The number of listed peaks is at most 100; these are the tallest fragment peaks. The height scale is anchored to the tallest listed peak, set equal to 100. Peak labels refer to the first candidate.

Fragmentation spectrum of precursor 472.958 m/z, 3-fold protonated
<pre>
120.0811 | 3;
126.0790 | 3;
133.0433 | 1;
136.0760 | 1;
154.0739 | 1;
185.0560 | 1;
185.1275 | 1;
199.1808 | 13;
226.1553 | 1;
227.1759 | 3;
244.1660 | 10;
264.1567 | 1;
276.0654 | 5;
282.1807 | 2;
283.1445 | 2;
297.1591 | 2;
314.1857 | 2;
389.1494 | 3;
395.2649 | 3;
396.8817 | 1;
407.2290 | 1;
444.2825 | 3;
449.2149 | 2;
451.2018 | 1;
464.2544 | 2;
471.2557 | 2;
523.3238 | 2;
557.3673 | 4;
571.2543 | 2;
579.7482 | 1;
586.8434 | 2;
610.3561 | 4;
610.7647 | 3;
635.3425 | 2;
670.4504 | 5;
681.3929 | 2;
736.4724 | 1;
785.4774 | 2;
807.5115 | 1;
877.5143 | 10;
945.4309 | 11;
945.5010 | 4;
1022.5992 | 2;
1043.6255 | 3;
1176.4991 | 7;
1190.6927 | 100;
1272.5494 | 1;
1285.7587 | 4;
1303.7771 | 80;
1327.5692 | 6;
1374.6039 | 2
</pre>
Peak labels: {"185.1275": "y1 +R(+10.01)", "282.1807": "y2 +P", "395.2649": "y3 +L", "523.3238": "y4 +Q", "610.3561": "y5 +S", "681.3929": "y6 +A", "877.5143": "y8 +PV", "1043.6255": "y9 +R(+10.01)", "1190.6927": "y10 +F", "1303.7771": "y11 +L", "227.1759": "b2 +IL", "736.4724": "b6", "807.5115": "b7 +A", "1022.5992": "b9 +SQ", "586.8434": "y10-H2O²⁺", "1285.7587": "y11-H2O", "199.1808": "a2", "314.1857": "FR(+10.01) internal", "120.0811": "imm. F"}
Possible identities:
1. ILFR(+10.01)PVASQLPR(+10.01)	near certain
Formula: C53[13C]12H109N11[15N]8O15
Monoisotopic mass: 1415.8516 Da
Intensity explained: 71%
Bonds covered: 10 of 11
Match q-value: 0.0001
From protein: Prohibitin 1 (PHB1, P35232)

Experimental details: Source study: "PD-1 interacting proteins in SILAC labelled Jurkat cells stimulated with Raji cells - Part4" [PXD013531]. The sample under study is from Homo sapiens. The proteins were cleaved with trypsin. Data were collected on Orbitrap Fusion Lumos. These are deconvoluted peaks, so an ion of higher charge, the precursor included, can appear at its 1+ m/z.